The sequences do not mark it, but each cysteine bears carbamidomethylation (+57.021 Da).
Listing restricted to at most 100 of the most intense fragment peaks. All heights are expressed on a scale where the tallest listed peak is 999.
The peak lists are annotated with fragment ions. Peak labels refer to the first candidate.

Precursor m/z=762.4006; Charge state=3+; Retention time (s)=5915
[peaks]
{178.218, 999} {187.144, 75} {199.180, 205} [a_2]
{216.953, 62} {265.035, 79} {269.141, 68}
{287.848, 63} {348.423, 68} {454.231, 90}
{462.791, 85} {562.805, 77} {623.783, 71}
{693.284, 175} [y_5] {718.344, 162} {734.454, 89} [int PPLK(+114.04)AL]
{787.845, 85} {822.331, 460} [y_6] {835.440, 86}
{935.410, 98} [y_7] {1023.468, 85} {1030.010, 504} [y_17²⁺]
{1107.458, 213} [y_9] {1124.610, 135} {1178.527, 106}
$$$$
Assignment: LIPPLK(+114.04)ALFAGDIEEMEER, 0.90
Formula: C102H165N25O32S
Monoisotopic mass: 2284.1773 Da
Error: +1.2 ppm
Intensity explained: 42%
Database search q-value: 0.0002
Measured neutral mass: 2284.180 Da
Order not fixed by the main ion series: P3-A10, G11-D12, E15-R19

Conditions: In terms of species, the sample is from Homo sapiens. Sample details: strain: HEK293T; material: cells; genotype: mysterin RING finger mutant (H4014N) overexpression; extract: K-ε-GG ubiquitin remnant peptide enrichment. The proteins were cleaved with trypsin. MS/MS on Orbitrap Fusion Lumos, fragmentation by HCD.